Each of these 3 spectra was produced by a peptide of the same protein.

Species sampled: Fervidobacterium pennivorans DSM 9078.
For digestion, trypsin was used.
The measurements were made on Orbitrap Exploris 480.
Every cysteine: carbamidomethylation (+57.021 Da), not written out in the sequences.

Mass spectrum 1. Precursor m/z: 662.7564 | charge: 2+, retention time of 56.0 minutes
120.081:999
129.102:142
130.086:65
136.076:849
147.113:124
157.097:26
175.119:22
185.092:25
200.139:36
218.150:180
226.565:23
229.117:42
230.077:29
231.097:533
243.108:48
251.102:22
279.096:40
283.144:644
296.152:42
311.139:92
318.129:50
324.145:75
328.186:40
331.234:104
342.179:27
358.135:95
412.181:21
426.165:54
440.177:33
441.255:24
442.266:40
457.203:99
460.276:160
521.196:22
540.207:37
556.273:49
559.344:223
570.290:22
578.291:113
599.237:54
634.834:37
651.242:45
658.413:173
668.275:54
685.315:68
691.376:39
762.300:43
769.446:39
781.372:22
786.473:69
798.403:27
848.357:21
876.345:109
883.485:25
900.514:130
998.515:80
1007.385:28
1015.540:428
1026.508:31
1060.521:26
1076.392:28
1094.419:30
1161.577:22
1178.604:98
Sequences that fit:
1. HWSGMYNMSPD, probability 99%
Peak labels:
| m/z | ion |
|---|---|
| 136.076 | immonium Y |
| 231.097 | y2 |
| 876.345 | b7 |
| 324.145 | b2 |
| 599.237 | b5 |
| 318.129 | y3 |
| 762.300 | b6 |
| 296.152 | a2 |
| 1094.419 | b9 |
| 1007.385 | b8 |

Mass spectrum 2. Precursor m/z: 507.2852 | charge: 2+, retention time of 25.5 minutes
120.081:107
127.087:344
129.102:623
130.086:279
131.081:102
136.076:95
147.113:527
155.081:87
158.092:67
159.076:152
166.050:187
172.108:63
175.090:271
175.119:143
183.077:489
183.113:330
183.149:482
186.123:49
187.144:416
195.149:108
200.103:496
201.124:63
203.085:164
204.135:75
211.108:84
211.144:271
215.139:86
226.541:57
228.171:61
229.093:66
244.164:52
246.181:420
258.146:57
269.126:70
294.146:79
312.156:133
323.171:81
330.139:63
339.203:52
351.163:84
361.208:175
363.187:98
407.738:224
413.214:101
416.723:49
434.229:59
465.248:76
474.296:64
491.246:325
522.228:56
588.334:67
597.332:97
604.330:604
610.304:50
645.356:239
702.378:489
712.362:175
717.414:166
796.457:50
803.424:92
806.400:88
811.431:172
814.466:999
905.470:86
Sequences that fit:
1. AQPIIGASEK, probability 99%
Peak labels:
| m/z | ion |
|---|---|
| 814.466 | y8 |
| 129.102 | y1-H2O |
| 604.330 | y6 |
| 147.113 | y1 |
| 200.103 | b2 |
| 183.077 | b2-NH3 |
| 491.246 | y5 |
| 130.086 | y1-NH3 |
| 407.738 | y8^2 |
| 717.414 | y7 |
| 363.187 | y3 |
| 172.108 | a2 |
| 434.229 | y4 |
| 258.146 | y2-H2O |
| 339.203 | internal QPI |
| 796.457 | y8-H2O |

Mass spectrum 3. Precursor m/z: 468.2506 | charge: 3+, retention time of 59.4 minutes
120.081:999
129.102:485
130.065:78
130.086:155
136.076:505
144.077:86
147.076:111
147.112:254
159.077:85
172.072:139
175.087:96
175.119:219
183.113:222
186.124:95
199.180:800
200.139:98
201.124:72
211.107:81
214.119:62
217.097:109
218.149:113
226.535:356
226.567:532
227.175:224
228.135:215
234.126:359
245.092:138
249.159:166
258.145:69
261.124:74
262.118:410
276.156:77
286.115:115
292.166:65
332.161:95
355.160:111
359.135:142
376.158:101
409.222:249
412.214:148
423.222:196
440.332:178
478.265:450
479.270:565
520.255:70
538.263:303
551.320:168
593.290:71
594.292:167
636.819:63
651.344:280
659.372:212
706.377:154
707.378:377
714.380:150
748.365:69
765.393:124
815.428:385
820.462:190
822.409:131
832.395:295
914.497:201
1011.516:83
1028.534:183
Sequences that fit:
1. LNFNVTYKFEK, probability 99%
Peak labels:
| m/z | ion |
|---|---|
| 120.081 | immonium F |
| 136.076 | immonium Y |
| 129.102 | y1-H2O |
| 815.428 | y6 |
| 147.112 | y1 |
| 228.135 | b2 |
| 914.497 | y7 |
| 423.222 | y3 |
| 1028.534 | y8 |
| 551.320 | y4 |
| 130.086 | y1-NH3 |
| 714.380 | y5 |
| 376.158 | internal NFN |
| 200.139 | a2 |
| 1011.516 | y8-NH3 |
| 211.107 | b2-NH3 |
| 276.156 | y2 |
| 258.145 | y2-H2O |
| 636.819 | y10-NH3^2 |

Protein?
Glycine/D-amino acid oxidase, deaminating (Ferpe_0871, H9UBU2).

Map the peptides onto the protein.
LNFNVTYKFEK (273-283), HWSGMYNMSPD (304-314), AQPIIGASEK (315-324).

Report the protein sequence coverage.
Out of 383 residues, 32; that is 8%.